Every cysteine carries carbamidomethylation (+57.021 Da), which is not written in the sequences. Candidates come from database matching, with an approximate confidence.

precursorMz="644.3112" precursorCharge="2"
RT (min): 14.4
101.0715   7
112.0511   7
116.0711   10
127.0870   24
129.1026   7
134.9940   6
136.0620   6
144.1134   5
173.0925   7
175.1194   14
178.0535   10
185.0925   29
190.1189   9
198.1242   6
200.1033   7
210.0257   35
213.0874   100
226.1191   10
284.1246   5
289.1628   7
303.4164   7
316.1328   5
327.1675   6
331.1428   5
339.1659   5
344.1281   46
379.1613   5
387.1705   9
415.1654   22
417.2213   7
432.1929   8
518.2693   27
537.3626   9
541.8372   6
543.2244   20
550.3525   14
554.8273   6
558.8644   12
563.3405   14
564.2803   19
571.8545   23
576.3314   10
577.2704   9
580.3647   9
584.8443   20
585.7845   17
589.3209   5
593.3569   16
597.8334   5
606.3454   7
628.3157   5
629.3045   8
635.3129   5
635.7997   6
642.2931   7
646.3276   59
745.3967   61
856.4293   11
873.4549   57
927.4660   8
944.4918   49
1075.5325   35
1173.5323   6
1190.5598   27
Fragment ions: imm(Q) (101.07); y1 (175.12); a2 (185.09); int(AQ) (200.10); b2 (213.09); y2 (289.16); a3 (316.13); int(MAQ) (331.14); b3 (344.13); a4 (387.17); b4 (415.17); y3 (417.22); y4 (518.27); b5 (543.22); y5-H2O (628.32); y5-NH3 (629.30); p-NH3 2+ (635.80); b6 (642.29); y5 (646.33); y6 (745.40); y7-NH3 (856.43); y7 (873.45); y8-NH3 (927.47); y8 (944.49); y9 (1075.53); y10-NH3 (1173.53); y10 (1190.56)
First choice: PDMAQVQTQNR 0.99
Chemical formula: C51H86N18O19S
Precursor mass error: +3.2 ppm
Intensity explained: 63%
Cleavages seen: 10 of 10
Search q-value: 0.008
Source protein: Multidrug efflux system protein (acrB, A0A0S4KMK0)
Location: 101-111
Organism: Candidatus Nitrospira
Measured neutral mass: 1286.608 Da
Specificity: one end was not made by the enzyme

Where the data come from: Taxonomy: Candidatus Nitrospira inopinata. Peptides were generated by digestion with trypsin. MS2 spectra: HCD, acquired on Q Exactive HF.